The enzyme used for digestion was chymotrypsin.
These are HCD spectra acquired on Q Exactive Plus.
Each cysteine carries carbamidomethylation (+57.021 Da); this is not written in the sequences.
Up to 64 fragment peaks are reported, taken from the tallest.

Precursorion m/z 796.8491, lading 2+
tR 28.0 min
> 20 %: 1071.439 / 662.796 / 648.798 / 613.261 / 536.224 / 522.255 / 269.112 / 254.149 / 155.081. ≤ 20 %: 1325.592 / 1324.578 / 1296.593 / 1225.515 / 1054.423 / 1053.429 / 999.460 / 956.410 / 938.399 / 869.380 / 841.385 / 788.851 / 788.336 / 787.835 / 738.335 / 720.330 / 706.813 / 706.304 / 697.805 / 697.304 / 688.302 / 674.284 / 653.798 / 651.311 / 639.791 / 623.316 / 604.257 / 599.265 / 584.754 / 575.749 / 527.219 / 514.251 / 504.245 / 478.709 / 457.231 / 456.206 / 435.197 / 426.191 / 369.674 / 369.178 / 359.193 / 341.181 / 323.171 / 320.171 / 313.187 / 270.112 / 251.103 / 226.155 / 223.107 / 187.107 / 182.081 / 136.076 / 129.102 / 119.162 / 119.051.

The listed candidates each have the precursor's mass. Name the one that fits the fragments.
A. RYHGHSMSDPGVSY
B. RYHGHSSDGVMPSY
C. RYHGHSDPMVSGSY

A, sequence RYHGHSMSDPGVSY.

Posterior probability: 0.99
Peak annotations: 1071.439 b(9) | 613.261 b(11)++ | 536.224 b(9)++ | 522.255 y(5) | 269.112 y(2) | 254.149 internal PGV | 662.796 b(12)++ | 155.081 internal PG | 341.181 internal PGVS | 527.219 b(9)-H2O++ | 651.311 b(5) | 182.081 y(1) | 604.257 b(11)-H2O++ | 457.231 b(3) | 869.380 b(7) | 697.805 b(13)-NH3++ | 1054.423 b(9)-NH3 | 697.304 b(13)-H2O++ | 1225.515 b(11) | 1053.429 b(9)-H2O | 584.754 b(10)++ | 1296.593 a(12) | 504.245 y(5)-H2O | 514.251 b(4) | 738.335 b(6) | 1325.592 b(12) isotope | 187.107 internal VS | 1324.578 b(12) | 320.171 b(2) | 938.399 b(8)-H2O | 956.410 b(8) | 788.336 prec-NH3++ | 706.304 b(13)++ | 841.385 a(7) | 478.709 b(8)++ | 787.835 prec-H2O++ | 426.191 b(7)-H2O++ | 369.178 internal DPGV | 653.798 b(12)-H2O++ | 435.197 b(7)++ | 575.749 b(10)-H2O++ | 623.316 a(5) | 251.103 y(2)-H2O | 136.076 immonium Y | 720.330 b(6)-H2O